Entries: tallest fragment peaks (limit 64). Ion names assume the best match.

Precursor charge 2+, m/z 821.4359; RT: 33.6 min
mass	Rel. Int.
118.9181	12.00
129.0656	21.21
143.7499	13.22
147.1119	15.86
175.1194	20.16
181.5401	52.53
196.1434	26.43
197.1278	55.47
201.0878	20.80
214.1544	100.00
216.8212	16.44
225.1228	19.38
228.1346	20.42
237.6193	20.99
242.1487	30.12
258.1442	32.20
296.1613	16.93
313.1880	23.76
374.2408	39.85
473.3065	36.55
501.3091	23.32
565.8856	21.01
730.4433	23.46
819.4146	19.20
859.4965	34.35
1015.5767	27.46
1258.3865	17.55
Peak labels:
- 147.1119: y(1) +K
- 374.2408: y(3) +VQ
- 473.3065: y(4) +V
- 730.4433: y(7) +GSI
- 859.4965: y(8) +E
- 1015.5767: y(10) +GV
- 242.1487: b(2) +QI
- 313.1880: b(3) +A
- 258.1442: y(2)-NH3
- 225.1228: b(2)-NH3
- 296.1613: b(3)-NH3
- 214.1544: a(2)
- 129.0656: internal AG
- 201.0878: internal AE
- 228.1346: internal VQ
Call: QIAENAGVEGSIVVQK
How sure: 0.90
Theoretical neutral mass: 1640.8733 Da
Precursor mass error: -9.8 ppm
Share of listed intensity explained: 61%
Backbone bonds with an ion: 8 of 15
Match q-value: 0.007

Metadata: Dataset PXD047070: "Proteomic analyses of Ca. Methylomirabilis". The sample originates from Methylomirabilis (SeqCode). Sample conditions: treatment: methane-dependent complete denitrification; method: LC-MS/MS data-dependent acquisition. Proteins were proteolysed with trypsin. The fragmentation method was HCD.